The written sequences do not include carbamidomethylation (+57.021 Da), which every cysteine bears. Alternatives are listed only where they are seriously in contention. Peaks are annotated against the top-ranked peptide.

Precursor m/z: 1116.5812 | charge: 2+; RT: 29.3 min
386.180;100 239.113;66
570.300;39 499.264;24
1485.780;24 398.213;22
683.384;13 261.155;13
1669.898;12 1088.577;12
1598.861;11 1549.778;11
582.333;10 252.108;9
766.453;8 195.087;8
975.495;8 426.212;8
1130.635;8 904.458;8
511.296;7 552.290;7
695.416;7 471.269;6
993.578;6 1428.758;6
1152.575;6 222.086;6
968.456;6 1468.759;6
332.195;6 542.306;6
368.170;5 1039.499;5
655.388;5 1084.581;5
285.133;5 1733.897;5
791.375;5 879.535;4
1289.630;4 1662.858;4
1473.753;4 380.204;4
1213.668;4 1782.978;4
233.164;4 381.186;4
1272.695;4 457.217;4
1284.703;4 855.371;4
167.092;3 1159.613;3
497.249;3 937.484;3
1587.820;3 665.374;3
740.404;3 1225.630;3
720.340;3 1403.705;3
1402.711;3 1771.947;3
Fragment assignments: 386.180 b3+, 239.113 b2+, 570.300 b5+, 499.264 b4+, 1485.780 y15-CH4SO+, 398.213 y3+, 683.384 b6+, 261.155 y2+, 1669.898 y17-CH4SO+, 1598.861 y16-CH4SO+, 1549.778 y15+, 582.333 y5+, 252.108 int HN, 766.453 y7+, 1130.635 y10+, 511.296 y4+, 552.290 b5-H2O+, 695.416 y6+, 471.269 a4+, 993.578 y9+, 1428.758 y14-CH4SO+, 332.195 int FIA, 542.306 a5+, 368.170 b3-H2O+, 655.388 a6+, 1084.581 p-CH4SO++, 285.133 int HF, 1733.897 y17+, 879.535 y8+, 1289.630 b13-CH4SO+, 1662.858 y16+, 1473.753 b15-CH4SO+, 380.204 y3-H2O+, 1213.668 y11-CH4SO+, 1782.978 y18-CH4SO+, 381.186 y3-NH3+, 1284.703 y12-CH4SO+, 937.484 b10-H2O+, 665.374 b6-H2O+, 740.404 b7+, 1403.705 b14-CH4SO+ iso1, 1402.711 b14-CH4SO+
Hits:
1. THFIAIGGSAM[Oxidation]HNLALALHNK - 99%
Mods: oxidation on M11; Chemical formula: C99H158N30O27S; Matched intensity: 81%; Cleavages seen: 15 of 20; From protein: Cytoplasmic peptidoglycan synthetase domain protein (Fjoh_0414, A5FMW6); Position in protein: 3-23; Species: Flavobacterium johnsoniae; Neutral mass: 2231.148 Da

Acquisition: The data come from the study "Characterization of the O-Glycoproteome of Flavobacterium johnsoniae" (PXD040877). The sample comes from Flavobacterium johnsoniae UW101. The protease used was trypsin. Measured on Orbitrap Fusion Lumos.